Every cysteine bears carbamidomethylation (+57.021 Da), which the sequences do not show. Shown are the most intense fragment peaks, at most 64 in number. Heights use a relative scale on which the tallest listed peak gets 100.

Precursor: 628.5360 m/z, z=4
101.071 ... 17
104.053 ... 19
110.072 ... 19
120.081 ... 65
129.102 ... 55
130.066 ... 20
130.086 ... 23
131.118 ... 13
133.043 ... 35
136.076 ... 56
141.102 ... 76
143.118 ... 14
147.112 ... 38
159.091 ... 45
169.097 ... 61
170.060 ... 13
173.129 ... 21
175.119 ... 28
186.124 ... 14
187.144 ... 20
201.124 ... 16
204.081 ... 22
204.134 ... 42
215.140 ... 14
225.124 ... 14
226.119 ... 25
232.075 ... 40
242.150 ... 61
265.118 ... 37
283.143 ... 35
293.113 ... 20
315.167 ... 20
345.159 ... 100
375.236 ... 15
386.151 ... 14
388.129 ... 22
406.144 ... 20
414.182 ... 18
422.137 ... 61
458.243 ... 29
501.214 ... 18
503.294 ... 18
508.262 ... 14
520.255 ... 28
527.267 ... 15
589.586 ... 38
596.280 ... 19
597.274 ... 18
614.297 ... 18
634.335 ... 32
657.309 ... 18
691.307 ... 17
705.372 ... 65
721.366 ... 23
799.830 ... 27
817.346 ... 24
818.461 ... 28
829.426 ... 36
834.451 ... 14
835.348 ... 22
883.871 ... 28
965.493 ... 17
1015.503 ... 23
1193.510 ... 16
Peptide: CALISSIPAGCSTTFQCHGMQGK
Probability correct: 99%
Mods: only the fixed ones
Molecular formula: C103H167N31O34S4
Theoretical neutral mass: 2510.1175 Da
Mass error: -1.0 ppm
Share of listed intensity explained: 45%
Bonds covered: 13 of 22
Protein: Uncharacterized protein isoform X1 (LOC106605344, A0A1S3RWS0)
Protein positions: 117-139
Protein's organism: Salmo salar
Neutral mass: 2510.115 Da
Peak assignments:
101.071 ... 17 (imm. Q)
104.053 ... 19 (imm. M)
110.072 ... 19 (imm. H)
120.081 ... 65 (imm. F)
129.102 ... 55 (y1-H2O+)
130.066 ... 20 (n/a)
130.086 ... 23 (y1-NH3+)
131.118 ... 13 (n/a)
133.043 ... 35 (a1+)
136.076 ... 56 (n/a)
141.102 ... 76 (n/a)
143.118 ... 14 (n/a)
147.112 ... 38 (y1+)
159.091 ... 45 (n/a)
169.097 ... 61 (n/a)
170.060 ... 13 (n/a)
173.129 ... 21 (n/a)
175.119 ... 28 (n/a)
186.124 ... 14 (y2-H2O+)
187.144 ... 20 (n/a)
201.124 ... 16 (n/a)
204.081 ... 22 (a2+)
204.134 ... 42 (y2+)
215.140 ... 14 (n/a)
225.124 ... 14 (n/a)
226.119 ... 25 (int. PAG)
232.075 ... 40 (b2+)
242.150 ... 61 (n/a)
265.118 ... 37 (n/a)
283.143 ... 35 (n/a)
293.113 ... 20 (n/a)
315.167 ... 20 (y3-NH3+)
345.159 ... 100 (b3+)
375.236 ... 15 (n/a)
386.151 ... 14 (int. PAGC)
388.129 ... 22 (n/a)
406.144 ... 20 (n/a)
414.182 ... 18 (n/a)
422.137 ... 61 (n/a)
458.243 ... 29 (b4+)
501.214 ... 18 (n/a)
503.294 ... 18 (n/a)
508.262 ... 14 (n/a)
520.255 ... 28 (y5+)
527.267 ... 15 (b5-H2O+)
589.586 ... 38 (y16+++)
596.280 ... 19 (n/a)
597.274 ... 18 (n/a)
614.297 ... 18 (b6-H2O+)
634.335 ... 32 (n/a)
657.309 ... 18 (y6+)
691.307 ... 17 (y12++)
705.372 ... 65 (n/a)
721.366 ... 23 (n/a)
799.830 ... 27 (y14++)
817.346 ... 24 (y7+)
818.461 ... 28 (n/a)
829.426 ... 36 (n/a)
834.451 ... 14 (n/a)
835.348 ... 22 (y15++)
883.871 ... 28 (y16++)
965.493 ... 17 (n/a)
1015.503 ... 23 (n/a)
1193.510 ... 16 (y10+)

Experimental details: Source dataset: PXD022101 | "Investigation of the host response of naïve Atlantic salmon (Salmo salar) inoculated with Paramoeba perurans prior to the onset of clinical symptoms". The sample is from Salmo salar. Naive Atlantic salmon were challenged with the amoeba Paramoeba perurans, the cause of amoebic gill disease, and gill and serum were sampled from unchallenged controls and at 2, 3, 4, 7, 9, 11 and 14 days post-inoculation (four fish per timepoint). Label-free proteomics compared each timepoint with naive controls to characterise the early host immune response. This deposit holds serum runs only. Serum diluted in Tris/SDS buffer, reduced with DTT, FASP clean-up, iodoacetamide alkylation, trypsin digestion, C18 StageTip desalting; 60 min C18 nanoLC gradient, Q Exactive data-dependent top-12 HCD, label-free. Recorded for this sample: material: blood serum. Digestion was done with trypsin. Peptides were fragmented with HCD and the spectra were recorded on Q Exactive.